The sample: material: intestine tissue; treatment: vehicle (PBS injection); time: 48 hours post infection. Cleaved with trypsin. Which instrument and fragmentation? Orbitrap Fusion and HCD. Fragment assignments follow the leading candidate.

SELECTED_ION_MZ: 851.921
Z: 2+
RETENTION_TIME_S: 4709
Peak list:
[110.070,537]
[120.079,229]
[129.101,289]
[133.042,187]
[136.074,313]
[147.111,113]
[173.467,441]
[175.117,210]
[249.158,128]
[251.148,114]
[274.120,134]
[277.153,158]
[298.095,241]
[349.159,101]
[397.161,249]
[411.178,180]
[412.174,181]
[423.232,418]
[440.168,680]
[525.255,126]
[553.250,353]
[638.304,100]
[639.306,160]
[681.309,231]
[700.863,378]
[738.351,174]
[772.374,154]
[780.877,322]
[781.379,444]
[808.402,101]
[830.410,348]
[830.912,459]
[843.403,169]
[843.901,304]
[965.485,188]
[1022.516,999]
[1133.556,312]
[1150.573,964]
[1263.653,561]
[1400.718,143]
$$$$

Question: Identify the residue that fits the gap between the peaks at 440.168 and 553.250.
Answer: Taking the difference yields 113.082, in agreement with leucine or isoleucine (L/I), residue mass 113.084.

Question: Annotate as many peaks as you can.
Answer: imm(H) = 110.07, imm(F) = 120.08, imm(C(cam)) = 133.04, y1 = 175.12, int. HL = 251.15, int. C(+57.02)H = 298.10, int. C(+57.02)HL = 411.18, a3 = 412.17, y3 = 423.23, b3 = 440.17, a4 = 525.26, b4 = 553.25, y5 = 639.31, b5 = 681.31, y12 2+ = 700.86, y13 2+ = 780.88, y13 2+ 13C = 781.38, prec-NH3 2+ = 843.40, prec-NH3 2+ 13C = 843.90, y9 = 1022.52, y10-NH3 = 1133.56, y10 = 1150.57, y11 = 1263.65, y12 = 1400.72

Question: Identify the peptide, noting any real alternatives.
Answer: (+43.01)-VC(+57.02)HLQGINVTDFTR
Confidence: good

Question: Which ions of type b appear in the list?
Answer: b3, b4 and b5.

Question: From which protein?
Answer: Myosin-11-like isoform X1 (ROHU_015601, A0A498NNZ3), residues 379 to 392.